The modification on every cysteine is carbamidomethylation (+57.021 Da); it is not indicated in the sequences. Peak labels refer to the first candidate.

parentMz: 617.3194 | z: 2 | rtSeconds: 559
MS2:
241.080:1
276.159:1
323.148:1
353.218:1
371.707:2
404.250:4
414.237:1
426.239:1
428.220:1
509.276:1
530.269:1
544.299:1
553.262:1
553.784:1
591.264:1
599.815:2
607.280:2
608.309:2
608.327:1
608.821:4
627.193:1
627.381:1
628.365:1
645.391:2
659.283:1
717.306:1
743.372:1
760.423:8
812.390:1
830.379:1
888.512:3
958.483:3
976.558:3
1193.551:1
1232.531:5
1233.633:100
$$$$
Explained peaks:
parent: 1233.633
y6: 760.423
y3: 404.250
b8: 958.483
y7: 888.512
y5: 645.391
parent-H2O++: 608.309
y6-H2O++: 371.707
y5-H2O: 627.381
y2: 276.159
b7: 830.379
b2-H2O: 241.080
b6: 717.306
b7-H2O: 812.390
y5-NH3: 628.365
Peptide call: (ac)-SESKDQLKEK - secure, 99%
Mods: acetylation on the N-terminus
Elemental formula: C51H88N14O21
Calculated mass: 1232.6248 Da

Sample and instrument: The sample originates from Chlamydomonas reinhardtii. The sample: material: purified mitochondria; extract: immunoprecipitation eluate. The digest was prepared with trypsin. Acquired on Q Exactive.